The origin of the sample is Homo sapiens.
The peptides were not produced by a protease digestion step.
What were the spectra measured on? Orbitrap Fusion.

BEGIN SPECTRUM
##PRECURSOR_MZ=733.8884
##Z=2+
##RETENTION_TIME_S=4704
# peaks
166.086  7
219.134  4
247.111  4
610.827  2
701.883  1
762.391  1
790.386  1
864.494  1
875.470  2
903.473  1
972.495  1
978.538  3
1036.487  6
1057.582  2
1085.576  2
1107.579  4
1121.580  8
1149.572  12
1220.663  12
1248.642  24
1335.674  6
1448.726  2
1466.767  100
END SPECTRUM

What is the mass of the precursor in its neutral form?
Applying (m/z − 1.00728) × 2 yields 1465.762 Da.

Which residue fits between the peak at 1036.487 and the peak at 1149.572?
Observed 113.085, residue mass 113.084, matched to leucine or isoleucine (L/I).

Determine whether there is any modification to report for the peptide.
Yes. What should be reported: oxidation on M2.

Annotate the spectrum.
219.134 (y_2+); 247.111 (b_2+); 701.883 (precursor-CH4SO++); 864.494 (y_7+); 972.495 (b_8-CH4SO+); 978.538 (y_8+); 1036.487 (b_8+); 1085.576 (b_9-CH4SO+); 1107.579 (y_9+); 1121.580 (a_9+); 1149.572 (b_9+); 1220.663 (y_10+); 1248.642 (b_10+); 1335.674 (b_11+); 1466.767 (precursor+)

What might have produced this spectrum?
#1 VM[Oxidation]LENYRNLVSL (prob. 99%)

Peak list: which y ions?
y2, y7, y8, y9 and y10.

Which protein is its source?
Zinc finger protein 813 (ZNF813, Q6ZN06), residues 36 to 47 (other genes whose proteins hold it: 31).

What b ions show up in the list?
b2, b8, b9, b10 and b11.